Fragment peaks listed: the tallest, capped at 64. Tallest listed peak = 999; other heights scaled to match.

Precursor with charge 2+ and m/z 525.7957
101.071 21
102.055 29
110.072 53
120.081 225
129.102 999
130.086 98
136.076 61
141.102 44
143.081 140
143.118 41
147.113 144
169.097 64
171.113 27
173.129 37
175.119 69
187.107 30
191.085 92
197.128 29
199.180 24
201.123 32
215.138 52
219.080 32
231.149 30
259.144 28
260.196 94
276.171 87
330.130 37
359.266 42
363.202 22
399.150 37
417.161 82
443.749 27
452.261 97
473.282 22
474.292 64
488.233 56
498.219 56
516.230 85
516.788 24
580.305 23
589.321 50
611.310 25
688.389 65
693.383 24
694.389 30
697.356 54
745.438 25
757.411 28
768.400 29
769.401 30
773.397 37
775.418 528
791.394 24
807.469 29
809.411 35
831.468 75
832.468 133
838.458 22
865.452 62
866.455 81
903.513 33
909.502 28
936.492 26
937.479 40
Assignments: immonium F = 120.081; y1-H2O = 129.102; y1-NH3 = 130.086; y1 = 147.113; b2-NH3 = 259.144; y2 = 260.196; b2 = 276.171; int. VDD = 330.130; y3 = 359.266; b3 = 363.202; int. SVDD = 417.161; y8-NH3++ = 443.749; y8++ = 452.261; y4 = 474.292; p-H2O++ = 516.788; y5 = 589.321; y6 = 688.389; y7-H2O = 757.411; y7 = 775.418; b7 = 791.394; y8 = 903.513
Sequence: FKSVDDVIK
Match probability: 99%
Other candidates: nothing close
Elemental formula: C48H79N11O15
Monoisotopic mass: 1049.5757 Da
Mass error: +1.1 ppm
Explained intensity: 59%
Cleavages seen: 8 of 8
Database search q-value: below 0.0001
Protein match: Aldehyde dehydrogenase 1A1 (Aldh1a1, P24549)
Protein's organism: Mus musculus
Observed mass: 1049.577 Da
Residues whose order the peaks leave open: none

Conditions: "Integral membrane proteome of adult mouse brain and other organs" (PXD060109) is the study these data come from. The specimen is from Mus musculus. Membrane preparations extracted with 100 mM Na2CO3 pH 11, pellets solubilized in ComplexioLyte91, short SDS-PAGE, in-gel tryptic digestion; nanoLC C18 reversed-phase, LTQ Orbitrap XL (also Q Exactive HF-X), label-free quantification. Digestion of the proteins employed trypsin.